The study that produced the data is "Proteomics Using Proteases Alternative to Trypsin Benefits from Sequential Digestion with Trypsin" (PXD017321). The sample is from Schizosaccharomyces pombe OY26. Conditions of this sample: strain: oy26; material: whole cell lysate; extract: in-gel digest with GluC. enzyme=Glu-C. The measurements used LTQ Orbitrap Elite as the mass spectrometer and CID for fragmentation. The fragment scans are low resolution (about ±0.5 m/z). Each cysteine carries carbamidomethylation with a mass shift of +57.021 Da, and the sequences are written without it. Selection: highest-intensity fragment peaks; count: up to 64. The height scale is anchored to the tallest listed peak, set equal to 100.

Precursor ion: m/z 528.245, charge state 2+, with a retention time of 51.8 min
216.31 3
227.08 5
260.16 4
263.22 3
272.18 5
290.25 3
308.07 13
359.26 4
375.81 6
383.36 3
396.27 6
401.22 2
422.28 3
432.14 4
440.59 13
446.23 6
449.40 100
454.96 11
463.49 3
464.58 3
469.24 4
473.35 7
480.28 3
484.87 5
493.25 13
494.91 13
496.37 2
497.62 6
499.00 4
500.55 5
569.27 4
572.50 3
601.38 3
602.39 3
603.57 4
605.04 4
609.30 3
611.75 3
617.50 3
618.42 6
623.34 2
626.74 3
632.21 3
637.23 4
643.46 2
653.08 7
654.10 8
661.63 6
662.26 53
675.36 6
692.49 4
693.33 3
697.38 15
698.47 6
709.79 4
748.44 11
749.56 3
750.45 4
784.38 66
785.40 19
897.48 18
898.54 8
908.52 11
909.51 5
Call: SAISKNFCE (99%)
Modifications: only the fixed ones; Formula: C44H70N12O16S; Monoisotopic mass: 1054.4753 Da; Cleavages seen: 7 of 8; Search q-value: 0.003; Protein match: Meiotically up-regulated gene 64 protein (mug64, Q10253); Residues: 175-183; Taxon: Schizosaccharomyces pombe; Observed mass: 1054.475 Da; Termini: one end was not made by the enzyme
Assigned peaks: 272.18 b3+, 308.07 y2+, 359.26 b4+, 449.40 y7++, 454.96 b8++, 469.24 b5-H2O+, 569.27 y4+, 601.38 b6+, 697.38 y5+, 698.47 y5+ isotope, 748.44 b7+, 749.56 b7+ isotope, 784.38 y6+, 785.40 y6+ isotope, 897.48 y7+, 898.54 y7+ isotope, 908.52 b8+, 909.51 b8+ isotope